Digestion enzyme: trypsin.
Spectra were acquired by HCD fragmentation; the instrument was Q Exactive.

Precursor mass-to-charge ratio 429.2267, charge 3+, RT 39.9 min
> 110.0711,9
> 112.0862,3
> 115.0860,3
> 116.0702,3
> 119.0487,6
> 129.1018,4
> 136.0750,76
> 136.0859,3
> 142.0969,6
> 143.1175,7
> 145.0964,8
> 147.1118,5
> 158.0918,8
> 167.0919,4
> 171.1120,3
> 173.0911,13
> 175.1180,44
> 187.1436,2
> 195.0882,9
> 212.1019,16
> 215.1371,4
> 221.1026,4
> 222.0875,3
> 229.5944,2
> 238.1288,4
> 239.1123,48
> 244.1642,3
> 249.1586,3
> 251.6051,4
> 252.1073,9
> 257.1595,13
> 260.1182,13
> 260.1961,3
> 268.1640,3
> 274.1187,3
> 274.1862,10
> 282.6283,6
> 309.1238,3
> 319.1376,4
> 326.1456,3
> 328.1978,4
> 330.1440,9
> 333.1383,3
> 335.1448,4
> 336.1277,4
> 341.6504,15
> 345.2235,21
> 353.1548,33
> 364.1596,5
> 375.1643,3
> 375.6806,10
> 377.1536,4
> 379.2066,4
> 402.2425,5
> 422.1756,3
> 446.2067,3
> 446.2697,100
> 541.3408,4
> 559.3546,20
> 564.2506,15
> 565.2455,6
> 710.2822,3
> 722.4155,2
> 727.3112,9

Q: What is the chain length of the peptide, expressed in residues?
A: Its length is 11 residues.

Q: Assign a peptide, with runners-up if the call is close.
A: THNPNYLTAVR 0.99

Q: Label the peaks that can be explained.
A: Imm-H = 110.0711, Imm-R-NH3 = 112.0862, Imm-Y = 136.0750, internal AV-CO = 143.1175, internal TA-CO = 145.0964, y1-NH3 = 158.0918, internal AV = 171.1120, internal TA = 173.0911, y1 = 175.1180, internal LT-CO = 187.1436, internal NP = 212.1019, internal LT = 215.1371, b2-H2O = 221.1026, b2 = 239.1123, internal HN = 252.1073, y2-NH3 = 257.1595, b5-NH3 2+ = 274.1187, y2 = 274.1862, b5 2+ = 282.6283, internal NPN = 326.1456, y3-NH3 = 328.1978, b3-H2O = 335.1448, b3-NH3 = 336.1277, y3 = 345.2235, b3 = 353.1548, b6 2+ = 364.1596, internal PNY = 375.1643, y4 = 446.2697, y5-H2O = 541.3408, y5 = 559.3546, b5 = 564.2506, b6-NH3 = 710.2822, y6 = 722.4155, b6 = 727.3112